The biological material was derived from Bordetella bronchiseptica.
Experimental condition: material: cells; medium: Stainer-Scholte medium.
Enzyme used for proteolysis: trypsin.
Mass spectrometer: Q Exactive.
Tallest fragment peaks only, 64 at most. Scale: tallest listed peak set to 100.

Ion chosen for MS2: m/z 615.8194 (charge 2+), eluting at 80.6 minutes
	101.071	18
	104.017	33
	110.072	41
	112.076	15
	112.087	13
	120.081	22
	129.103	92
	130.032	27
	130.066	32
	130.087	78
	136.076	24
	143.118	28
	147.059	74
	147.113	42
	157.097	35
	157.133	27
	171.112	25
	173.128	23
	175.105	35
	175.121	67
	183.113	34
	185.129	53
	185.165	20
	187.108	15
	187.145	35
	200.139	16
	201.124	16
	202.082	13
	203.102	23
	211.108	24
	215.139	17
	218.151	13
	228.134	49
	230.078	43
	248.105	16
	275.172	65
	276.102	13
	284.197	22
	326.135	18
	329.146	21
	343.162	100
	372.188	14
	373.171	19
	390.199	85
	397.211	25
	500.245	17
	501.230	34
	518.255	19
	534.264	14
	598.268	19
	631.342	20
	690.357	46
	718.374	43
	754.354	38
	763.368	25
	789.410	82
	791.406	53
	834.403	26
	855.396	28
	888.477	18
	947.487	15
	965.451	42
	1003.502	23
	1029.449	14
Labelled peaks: 147.113 y1 +K | 218.151 y2 +A | 275.172 y3 +G | 390.199 y4 +N[Deamidated] | 518.255 y5 +Q | 631.342 y6 +L | 718.374 y7 +S | 789.410 y8 +A | 888.477 y9 +V | 1003.502 y10 +D | 228.134 b2 +IN | 343.162 b3 +D | 129.103 y1-H2O | 130.087 y1-NH3 | 201.124 y2-NH3 | 372.188 y4-H2O | 373.171 y4-NH3 | 501.230 y5-NH3 | 211.108 b2-NH3 | 326.135 b3-NH3 | 200.139 a2 | 329.146 NDV internal | 101.071 Q immonium
Peptide: INDVASLQN[Deamidated]GAK
Probability: 0.99
Modified residues: deamidation on N9
Monoisotopic mass: 1229.6252 Da
Error: -0.8 ppm
Matched intensity: 43%
Bond coverage: 10 of 11
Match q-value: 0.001
Species: Bordetella bronchiseptica
Measured neutral mass: 1229.624 Da
Order not shown by the fragments: I1-N2